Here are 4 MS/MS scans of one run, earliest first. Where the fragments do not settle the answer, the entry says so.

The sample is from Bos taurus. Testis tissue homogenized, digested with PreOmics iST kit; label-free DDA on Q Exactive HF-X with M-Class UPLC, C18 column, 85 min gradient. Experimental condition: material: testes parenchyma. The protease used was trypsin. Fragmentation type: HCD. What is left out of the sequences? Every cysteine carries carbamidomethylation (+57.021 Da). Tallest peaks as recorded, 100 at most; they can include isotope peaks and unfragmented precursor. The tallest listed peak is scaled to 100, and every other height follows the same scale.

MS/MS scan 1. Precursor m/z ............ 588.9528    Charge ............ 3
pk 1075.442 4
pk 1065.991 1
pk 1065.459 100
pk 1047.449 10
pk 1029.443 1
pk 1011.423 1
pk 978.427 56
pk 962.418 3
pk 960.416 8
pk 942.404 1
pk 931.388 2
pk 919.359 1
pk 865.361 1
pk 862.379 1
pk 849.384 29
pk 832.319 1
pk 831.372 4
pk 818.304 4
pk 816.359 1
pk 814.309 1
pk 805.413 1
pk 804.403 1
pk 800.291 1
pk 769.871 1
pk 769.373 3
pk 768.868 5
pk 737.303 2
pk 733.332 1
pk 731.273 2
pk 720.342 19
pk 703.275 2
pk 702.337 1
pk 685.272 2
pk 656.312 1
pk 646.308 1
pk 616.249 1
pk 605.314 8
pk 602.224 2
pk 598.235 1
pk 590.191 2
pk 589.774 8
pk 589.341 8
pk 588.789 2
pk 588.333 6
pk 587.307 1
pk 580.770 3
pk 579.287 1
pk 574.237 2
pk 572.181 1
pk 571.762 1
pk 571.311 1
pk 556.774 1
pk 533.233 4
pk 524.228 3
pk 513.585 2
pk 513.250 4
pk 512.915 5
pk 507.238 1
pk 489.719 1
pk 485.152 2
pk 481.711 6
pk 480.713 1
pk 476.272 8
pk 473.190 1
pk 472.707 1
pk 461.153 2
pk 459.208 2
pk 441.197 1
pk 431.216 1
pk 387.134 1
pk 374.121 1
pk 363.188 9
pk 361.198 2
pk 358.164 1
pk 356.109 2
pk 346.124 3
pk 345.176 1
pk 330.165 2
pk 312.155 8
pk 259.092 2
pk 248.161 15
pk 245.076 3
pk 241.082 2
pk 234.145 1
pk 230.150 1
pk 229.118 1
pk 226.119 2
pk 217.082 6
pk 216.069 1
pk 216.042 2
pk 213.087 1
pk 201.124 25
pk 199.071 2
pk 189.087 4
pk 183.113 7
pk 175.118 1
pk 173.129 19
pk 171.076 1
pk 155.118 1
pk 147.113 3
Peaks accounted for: a2 = 201.124; y13++ = 720.342; y3 = 363.188; y14+++ = 512.915; y14++ = 768.868; y14+++ iso1 = 513.250; y14++ iso1 = 769.373; y1 = 147.113; y14+++ iso2 = 513.585; y14++ iso2 = 769.871; y7 = 733.332; y6 = 646.308; y3-H2O = 345.176; y7-H2O++ = 358.164; y12++ = 656.312; y2 = 234.145; y8 = 862.379; b2 = 229.118
Assignment: EVPQAQHLESPGEESK
Confidence: 90%
Likely also present: ISEEDELDTK, 2+, precursor 589.77. Ions: y2 = 248.161; b3 = 330.165; b4 = 459.208; y4 = 476.272; b5 = 574.237; y5 = 605.314; b6 = 703.275; b7 = 816.359; y7 = 849.384; b8 = 931.388; y8 = 978.427; y9 = 1065.459

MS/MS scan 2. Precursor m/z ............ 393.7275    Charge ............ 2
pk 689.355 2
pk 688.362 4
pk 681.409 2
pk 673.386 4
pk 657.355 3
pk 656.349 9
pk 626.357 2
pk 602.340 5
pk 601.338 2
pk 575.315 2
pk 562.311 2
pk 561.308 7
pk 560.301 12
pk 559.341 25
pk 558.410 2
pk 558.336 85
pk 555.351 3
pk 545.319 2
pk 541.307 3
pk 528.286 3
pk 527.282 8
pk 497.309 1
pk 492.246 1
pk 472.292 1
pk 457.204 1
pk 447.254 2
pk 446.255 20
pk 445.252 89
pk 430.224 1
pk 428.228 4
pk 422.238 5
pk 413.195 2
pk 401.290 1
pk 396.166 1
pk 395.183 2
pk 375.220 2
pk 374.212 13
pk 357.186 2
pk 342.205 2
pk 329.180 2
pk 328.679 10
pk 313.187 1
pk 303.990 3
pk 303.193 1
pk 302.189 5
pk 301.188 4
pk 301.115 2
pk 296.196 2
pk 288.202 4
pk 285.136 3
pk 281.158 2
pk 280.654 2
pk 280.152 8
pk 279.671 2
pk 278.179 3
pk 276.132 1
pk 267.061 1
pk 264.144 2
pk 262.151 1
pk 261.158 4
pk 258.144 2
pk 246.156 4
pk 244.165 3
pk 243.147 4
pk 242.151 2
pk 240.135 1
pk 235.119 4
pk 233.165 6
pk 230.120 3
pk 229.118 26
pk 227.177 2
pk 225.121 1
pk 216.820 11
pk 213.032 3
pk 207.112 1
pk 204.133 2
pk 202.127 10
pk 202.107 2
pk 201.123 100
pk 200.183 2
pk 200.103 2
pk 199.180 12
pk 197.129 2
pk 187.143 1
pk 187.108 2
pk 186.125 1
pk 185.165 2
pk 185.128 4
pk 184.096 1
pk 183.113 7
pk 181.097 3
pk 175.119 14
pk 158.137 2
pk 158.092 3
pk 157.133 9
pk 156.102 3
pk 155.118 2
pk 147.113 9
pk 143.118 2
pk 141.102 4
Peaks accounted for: a2 = 201.123; y4 = 445.252; y5 = 558.336; b2 = 229.118; y5 iso1 = 559.341; y4 iso1 = 446.255; y1 = 175.119; y3 = 374.212; internal LL-CO = 199.180; a2 iso1 = 202.127; internal LA-CO = 157.133; internal LA = 185.128; y4-NH3 = 428.228; y2 = 246.156; y1-NH3 = 158.092; b2 iso1 = 230.120; internal LL-CO iso1 = 200.183; y5++ = 279.671; internal LA-CO iso1 = 158.137; y3-NH3 = 357.186; internal LL = 227.177; internal AQ = 200.103; b3 = 342.205; internal LAQ = 313.187
Assignment: DLLAQAR
Confidence: 45%
Not ruled out: DLIAQAR (confidence 45%)
The sequence fits with Ile and with Leu.

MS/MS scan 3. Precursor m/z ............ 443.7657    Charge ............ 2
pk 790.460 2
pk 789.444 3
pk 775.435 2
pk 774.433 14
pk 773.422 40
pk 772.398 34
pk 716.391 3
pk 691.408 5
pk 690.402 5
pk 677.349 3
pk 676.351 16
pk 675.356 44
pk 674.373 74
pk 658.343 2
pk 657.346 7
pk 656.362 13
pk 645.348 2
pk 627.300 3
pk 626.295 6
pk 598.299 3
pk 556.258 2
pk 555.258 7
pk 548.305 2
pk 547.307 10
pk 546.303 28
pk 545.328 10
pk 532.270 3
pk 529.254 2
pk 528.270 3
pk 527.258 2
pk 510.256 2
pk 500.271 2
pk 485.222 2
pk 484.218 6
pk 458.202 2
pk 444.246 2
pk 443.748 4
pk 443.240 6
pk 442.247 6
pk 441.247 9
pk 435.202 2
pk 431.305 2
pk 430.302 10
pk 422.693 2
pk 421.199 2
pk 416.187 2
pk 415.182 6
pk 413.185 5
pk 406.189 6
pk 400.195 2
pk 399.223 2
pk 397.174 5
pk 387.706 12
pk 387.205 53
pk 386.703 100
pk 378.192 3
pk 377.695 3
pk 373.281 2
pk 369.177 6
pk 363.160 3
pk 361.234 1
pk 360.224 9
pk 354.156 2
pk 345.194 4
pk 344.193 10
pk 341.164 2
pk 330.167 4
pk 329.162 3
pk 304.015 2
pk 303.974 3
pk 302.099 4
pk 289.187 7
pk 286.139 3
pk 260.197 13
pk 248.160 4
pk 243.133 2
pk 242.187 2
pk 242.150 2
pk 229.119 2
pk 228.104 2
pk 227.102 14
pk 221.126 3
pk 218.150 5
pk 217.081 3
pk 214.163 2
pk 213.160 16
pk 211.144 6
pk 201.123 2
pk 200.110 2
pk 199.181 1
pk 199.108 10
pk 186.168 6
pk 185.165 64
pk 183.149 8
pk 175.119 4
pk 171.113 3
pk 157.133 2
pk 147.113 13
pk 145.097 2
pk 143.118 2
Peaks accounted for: y6 = 674.373; a2 = 185.165; b2 = 213.160; y1 = 147.113; y2 = 260.197; y6-H2O = 656.362; y4 = 430.302; y5 = 545.328; y6-NH3 = 657.346; internal EDGI = 415.182; a2 iso1 = 186.168; internal EDG = 302.099; internal DGI = 286.139; y4 iso1 = 431.305; b2 iso1 = 214.163; internal EDGI iso1 = 416.187; y2-H2O = 242.187; y3 = 373.281; internal DGIL = 399.223
Assignment: LVEDGILK
Confidence: 99%

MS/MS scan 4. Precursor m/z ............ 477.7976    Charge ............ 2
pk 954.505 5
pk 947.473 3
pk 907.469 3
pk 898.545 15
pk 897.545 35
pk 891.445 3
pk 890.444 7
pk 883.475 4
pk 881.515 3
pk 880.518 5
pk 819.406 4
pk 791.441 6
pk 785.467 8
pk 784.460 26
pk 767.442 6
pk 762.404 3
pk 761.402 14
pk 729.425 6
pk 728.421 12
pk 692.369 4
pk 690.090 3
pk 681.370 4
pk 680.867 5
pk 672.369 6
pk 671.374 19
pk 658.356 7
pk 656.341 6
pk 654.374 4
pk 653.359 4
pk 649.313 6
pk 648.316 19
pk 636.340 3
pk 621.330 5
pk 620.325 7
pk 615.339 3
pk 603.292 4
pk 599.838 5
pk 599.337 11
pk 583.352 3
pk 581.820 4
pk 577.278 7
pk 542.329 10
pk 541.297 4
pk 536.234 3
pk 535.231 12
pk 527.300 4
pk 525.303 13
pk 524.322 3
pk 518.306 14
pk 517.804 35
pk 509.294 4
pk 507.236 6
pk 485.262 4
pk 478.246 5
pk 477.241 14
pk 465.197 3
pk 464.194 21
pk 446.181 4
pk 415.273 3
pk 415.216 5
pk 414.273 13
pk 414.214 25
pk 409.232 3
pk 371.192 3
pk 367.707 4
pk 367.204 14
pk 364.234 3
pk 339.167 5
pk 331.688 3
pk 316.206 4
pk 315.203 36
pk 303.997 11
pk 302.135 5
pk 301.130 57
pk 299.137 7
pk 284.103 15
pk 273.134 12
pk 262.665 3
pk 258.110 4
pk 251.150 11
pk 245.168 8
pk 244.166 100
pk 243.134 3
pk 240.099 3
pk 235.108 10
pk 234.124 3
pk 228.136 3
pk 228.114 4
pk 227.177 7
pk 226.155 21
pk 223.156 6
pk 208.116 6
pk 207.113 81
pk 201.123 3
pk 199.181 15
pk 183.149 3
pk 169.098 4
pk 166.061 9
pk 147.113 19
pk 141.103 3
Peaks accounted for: y2 = 244.166; y2-H2O = 226.155; y1 = 147.113; a2 = 199.181; y6 = 728.421; y2 iso1 = 245.168; b2 = 227.177; y6 iso1 = 729.425; y5 = 615.339
Assignment: IIIEELPK
Confidence: 98%
Likely also present: AYYHLLEQVAPK, 3+, precursor 477.93. Ions: b2 = 235.108; y3 = 315.203; y4 = 414.273; b4 = 535.231; y5 = 542.329; b5 = 648.316; y6 = 671.374; b6 = 761.402; y7 = 784.460; b7 = 890.444; y8 = 897.545